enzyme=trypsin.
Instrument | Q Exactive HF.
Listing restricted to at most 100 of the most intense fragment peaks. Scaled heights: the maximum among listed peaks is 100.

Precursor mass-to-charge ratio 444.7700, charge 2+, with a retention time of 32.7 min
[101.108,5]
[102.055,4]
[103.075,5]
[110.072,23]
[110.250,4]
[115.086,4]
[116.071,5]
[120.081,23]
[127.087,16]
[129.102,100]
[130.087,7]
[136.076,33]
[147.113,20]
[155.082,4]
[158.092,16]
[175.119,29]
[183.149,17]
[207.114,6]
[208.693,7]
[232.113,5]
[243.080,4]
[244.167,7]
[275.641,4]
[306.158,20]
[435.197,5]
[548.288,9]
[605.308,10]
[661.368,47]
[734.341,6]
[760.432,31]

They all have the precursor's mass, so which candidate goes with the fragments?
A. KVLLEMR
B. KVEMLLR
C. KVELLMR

A = KVLLEMR.

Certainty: 99%
Marked peaks:
101.108 a1
102.055 immonium E
158.092 y1-NH3
175.119 y1
306.158 y2
435.197 y3
548.288 y4
661.368 y5
760.432 y6